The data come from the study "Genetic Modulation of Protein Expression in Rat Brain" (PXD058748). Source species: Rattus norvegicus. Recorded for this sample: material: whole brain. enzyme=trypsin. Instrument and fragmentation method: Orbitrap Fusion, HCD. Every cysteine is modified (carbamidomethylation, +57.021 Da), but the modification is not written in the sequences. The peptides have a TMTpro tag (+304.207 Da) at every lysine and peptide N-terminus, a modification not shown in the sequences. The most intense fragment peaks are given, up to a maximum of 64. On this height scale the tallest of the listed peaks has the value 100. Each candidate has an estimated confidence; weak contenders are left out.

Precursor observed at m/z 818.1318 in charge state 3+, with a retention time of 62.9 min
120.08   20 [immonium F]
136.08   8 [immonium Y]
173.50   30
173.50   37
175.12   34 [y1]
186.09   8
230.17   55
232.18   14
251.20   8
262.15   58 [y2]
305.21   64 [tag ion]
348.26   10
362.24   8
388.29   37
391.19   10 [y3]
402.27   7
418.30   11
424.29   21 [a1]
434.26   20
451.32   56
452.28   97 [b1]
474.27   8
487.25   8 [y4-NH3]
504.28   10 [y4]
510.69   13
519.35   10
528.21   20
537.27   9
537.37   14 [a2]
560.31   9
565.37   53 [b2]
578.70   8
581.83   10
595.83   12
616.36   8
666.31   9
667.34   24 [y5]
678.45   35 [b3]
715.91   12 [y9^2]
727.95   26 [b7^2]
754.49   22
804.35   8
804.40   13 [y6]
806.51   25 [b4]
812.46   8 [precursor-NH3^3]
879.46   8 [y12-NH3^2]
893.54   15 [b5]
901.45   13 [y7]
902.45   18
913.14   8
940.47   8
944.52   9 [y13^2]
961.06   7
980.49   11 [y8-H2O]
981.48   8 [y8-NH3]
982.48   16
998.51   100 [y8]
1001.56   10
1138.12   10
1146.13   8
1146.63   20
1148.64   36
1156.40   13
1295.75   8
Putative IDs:
  FIIQSEKPPHYLESR (almost certain, 99%)
Modifications: only the fixed ones
Error: -1.4 ppm
Explained intensity: 54%
Source protein: Insulin-degrading enzyme (Ide, P35559)
Position in protein: 848-862
Species: Rattus norvegicus
Order not shown by the fragments: none